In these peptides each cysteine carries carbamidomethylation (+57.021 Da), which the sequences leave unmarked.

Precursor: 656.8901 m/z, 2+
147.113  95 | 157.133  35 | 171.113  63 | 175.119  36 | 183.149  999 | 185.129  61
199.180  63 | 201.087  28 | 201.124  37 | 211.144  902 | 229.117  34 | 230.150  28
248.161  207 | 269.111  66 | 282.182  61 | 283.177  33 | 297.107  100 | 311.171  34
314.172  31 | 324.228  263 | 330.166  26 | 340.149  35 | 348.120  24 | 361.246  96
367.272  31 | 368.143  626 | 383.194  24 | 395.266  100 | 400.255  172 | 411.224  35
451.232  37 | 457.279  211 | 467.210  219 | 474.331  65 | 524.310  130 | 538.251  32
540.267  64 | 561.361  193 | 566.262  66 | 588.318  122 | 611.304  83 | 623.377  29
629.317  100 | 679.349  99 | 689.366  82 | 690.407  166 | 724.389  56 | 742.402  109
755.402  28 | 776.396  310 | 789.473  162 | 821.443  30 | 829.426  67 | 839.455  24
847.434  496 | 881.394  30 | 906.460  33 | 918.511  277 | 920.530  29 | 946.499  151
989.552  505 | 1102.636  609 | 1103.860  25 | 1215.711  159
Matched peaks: 147.11 [y1 +K], 248.16 [y2 +T], 361.25 [y3 +I], 474.33 [y4 +L], 561.36 [y5 +S], 690.41 [y6 +E], 789.47 [y7 +V], 918.51 [y8 +E], 989.55 [y9 +A], 1102.64 [y10 +L], 1215.71 [y11 +L], 211.14 [b2 +PL], 324.23 [b3 +L], 395.27 [b4 +A], 524.31 [b5 +E], 623.38 [b6 +V], 839.46 [b8 +ES], 230.15 [y2-H2O], 821.44 [b8-H2O], 183.15 [a2], 367.27 [a4], 157.13 [int. LA-CO], 185.13 [int. LA], 201.09 [int. AE], 201.12 [int. SL], 229.12 [int. EV], 314.17 [int. LAE], 330.17 [int. ESL]
Proposed peptide: PLLAEVESLITK
P(correct): 0.99
PTMs: none
Calculated monoisotopic mass: 1311.7650 Da
Precursor mass error: +0.5 ppm
Explained intensity: 58%
Backbone bonds with an ion: 11 of 11
From protein: Putative ATP-dependent RNA helicase (rhlE, Q6MQX8)
Location: 355-366
Protein's organism: Bdellovibrio bacteriovorus
Observed mass: 1311.766 Da
Residues the ladder does not order: none

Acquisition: Experimental condition: organism: Bdellovibrio bacteriovorus; material: cells; extract: whole cell extract; method: Q Exactive, HCD, 120 min gradient. Proteins were proteolysed with trypsin. Peptide fragmentation: HCD.